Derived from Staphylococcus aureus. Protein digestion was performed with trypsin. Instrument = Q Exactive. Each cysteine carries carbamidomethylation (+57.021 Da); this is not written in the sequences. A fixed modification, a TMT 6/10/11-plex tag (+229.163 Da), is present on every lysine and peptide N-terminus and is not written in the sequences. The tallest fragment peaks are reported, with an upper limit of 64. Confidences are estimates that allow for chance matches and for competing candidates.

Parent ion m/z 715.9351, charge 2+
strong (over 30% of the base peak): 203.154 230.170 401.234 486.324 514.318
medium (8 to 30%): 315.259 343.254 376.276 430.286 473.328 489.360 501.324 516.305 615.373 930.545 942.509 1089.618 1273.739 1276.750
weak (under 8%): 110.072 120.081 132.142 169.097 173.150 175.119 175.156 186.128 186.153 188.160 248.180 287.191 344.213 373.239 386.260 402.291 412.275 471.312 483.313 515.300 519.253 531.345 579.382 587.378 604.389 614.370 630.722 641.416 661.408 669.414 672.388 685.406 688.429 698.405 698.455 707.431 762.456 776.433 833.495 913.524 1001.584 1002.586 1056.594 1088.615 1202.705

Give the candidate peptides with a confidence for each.
- ISAPATGDLK (confidence 0.99)

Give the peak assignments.
whole tag	230.170
a1	315.259
b1	343.254
y1	376.276
a2	402.291
b2-H2O	412.275
b2	430.286
a3	473.328
b3-H2O	483.313
y2	489.360
b3	501.324
y3	604.389
a5	641.416
y4	661.408
b5	669.414
y5	762.456
y6	833.495
y7-NH3	913.524
y7	930.545
b8	942.509
y8	1001.584
y9	1088.615

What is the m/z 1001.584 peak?
It is y8 at m/z 1001.584: the last 8 residues (APATGDLK), charge 1+.

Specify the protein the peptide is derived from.
Glyceraldehyde-3-phosphate dehydrogenase (gapA, P0A038), residues 119 to 128; the same sequence is also encoded elsewhere (other genes: 10).

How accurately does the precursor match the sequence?
By calculation the m/z is 715.9346, which means an error of +0.7 ppm.

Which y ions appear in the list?
y1, y2, y3, y4, y5, y6, y7, y8 and y9.